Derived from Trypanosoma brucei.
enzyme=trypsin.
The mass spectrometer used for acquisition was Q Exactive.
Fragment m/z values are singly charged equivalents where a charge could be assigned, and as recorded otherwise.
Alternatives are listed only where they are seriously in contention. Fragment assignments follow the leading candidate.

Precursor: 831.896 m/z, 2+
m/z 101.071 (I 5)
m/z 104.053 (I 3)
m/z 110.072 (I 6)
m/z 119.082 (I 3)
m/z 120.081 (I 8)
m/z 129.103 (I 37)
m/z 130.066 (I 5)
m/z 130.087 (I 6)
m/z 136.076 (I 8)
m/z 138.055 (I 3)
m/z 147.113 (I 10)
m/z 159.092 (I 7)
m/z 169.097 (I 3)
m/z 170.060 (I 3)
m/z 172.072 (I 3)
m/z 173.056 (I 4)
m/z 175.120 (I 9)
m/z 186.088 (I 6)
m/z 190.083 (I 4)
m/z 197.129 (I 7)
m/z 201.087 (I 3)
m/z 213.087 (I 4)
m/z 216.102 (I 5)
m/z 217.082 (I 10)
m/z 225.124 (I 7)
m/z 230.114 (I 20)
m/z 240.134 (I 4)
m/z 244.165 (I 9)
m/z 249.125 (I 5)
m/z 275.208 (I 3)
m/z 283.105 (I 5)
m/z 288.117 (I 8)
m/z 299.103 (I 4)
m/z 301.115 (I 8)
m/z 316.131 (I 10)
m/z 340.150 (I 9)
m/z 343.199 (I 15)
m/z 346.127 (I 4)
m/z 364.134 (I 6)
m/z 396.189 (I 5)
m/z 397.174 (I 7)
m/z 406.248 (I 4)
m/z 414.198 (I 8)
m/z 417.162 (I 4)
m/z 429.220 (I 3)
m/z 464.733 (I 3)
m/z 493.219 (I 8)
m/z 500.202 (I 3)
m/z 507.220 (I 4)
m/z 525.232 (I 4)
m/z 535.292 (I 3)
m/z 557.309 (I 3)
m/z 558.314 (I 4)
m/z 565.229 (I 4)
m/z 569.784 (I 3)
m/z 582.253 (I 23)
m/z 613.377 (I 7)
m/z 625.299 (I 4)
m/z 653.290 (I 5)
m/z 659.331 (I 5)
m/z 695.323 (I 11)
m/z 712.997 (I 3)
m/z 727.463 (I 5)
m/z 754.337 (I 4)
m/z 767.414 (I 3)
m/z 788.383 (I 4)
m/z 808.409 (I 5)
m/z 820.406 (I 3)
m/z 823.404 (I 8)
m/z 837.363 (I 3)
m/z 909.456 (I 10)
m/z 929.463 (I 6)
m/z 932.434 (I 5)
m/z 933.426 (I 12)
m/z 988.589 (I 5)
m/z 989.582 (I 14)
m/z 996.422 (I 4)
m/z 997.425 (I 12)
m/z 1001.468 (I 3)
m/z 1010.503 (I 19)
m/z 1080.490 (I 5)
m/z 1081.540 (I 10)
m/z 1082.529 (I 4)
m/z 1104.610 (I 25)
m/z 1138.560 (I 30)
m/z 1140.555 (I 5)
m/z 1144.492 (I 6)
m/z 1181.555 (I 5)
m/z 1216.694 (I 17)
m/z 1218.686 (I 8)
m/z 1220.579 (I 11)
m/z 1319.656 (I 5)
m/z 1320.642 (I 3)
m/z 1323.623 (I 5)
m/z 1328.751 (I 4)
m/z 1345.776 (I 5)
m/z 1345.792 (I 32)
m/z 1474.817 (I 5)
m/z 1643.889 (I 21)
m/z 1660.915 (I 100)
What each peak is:
y1	147.113
y2	275.208
y3	406.248
y4	535.292
y5	695.323
y6	808.409
y7	909.456
y8	1010.503
y9	1081.540
y10	1138.560
y10++	569.784
b2	225.124
b3	340.150
b4	397.174
b5	525.232
b6	582.253
b7	653.290
b8	754.337
y1-H2O	129.103
y1-NH3	130.087
y11-NH3++	625.299
b5-H2O	507.220
b6-NH3	565.229
a2	197.129
GAT internal	230.114
DGQ internal	301.115
LDGQ internal	414.198
immonium Q	101.071
immonium M	104.053
Suggested sequence: [-17.0265]-QLDGQGATTLC[+57.0215]EMKK
Conf.: confident
Modified residues: cyclisation to pyroglutamate on the N-terminus and carbamidomethylation on C11
Intensity explained: 33%
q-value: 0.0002
Organism: Trypanosoma brucei
Measured neutral mass: 1661.777 Da
Residues the ladder does not order: Q1-L2